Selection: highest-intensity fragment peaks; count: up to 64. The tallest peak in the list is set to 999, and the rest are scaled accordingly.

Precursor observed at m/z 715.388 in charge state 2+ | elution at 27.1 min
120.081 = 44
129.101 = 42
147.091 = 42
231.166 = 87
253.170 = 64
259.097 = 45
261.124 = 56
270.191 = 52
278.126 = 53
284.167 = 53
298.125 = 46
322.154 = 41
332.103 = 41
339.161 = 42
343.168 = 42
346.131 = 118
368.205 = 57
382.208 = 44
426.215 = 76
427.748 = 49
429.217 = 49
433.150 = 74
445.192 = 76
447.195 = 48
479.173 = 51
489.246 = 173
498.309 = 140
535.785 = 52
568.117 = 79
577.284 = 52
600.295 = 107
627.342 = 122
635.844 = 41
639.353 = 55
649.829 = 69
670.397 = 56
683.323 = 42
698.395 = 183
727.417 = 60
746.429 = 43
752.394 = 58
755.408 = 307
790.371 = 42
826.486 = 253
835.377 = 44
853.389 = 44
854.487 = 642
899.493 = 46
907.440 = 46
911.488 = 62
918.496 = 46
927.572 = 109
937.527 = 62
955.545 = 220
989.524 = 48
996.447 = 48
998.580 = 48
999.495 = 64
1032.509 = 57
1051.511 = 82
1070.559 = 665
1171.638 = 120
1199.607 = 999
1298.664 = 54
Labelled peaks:
* 1199.607 = b11
* 1070.559 = b10
* 854.487 = b8
* 755.408 = b7
* 826.486 = a8
* 955.545 = b9
* 698.395 = b6
* 498.309 = b4
* 627.342 = b5
* 346.131 = internal TDE
* 600.295 = b11++
* 231.166 = y2
* 445.192 = internal VTDE
* 649.829 = b12++
* 253.170 = b2-NH3
* 937.527 = b9-H2O
* 727.417 = a7
* 670.397 = a6
* 1298.664 = b12
* 535.785 = b10++
* 270.191 = b2
* 427.748 = b8++
Putative IDs:
#1 IRLDEAGVTDEVL: 0.75
#2 LRLDEAGVTDEVL: 0.20
These differ only by I and L, which have the same mass.

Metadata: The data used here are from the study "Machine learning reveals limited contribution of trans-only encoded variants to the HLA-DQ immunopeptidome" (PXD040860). Sample: Homo sapiens. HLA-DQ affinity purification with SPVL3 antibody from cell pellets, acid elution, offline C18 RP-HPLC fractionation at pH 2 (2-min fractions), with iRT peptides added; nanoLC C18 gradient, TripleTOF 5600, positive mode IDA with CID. Sample conditions: run type: fraction series; strain: IHW09063; material: HLA-homozygous B lymphoblastoid cells; medium: RPMI with 15% fetal bovine serum and sodium pyruvate; extract: HLA-DQ-bound peptides (SPVL3 antibody affinity eluate); fraction: RP-HPLC fraction 22. No protease was added before measurement. Measured on TripleTOF 5600.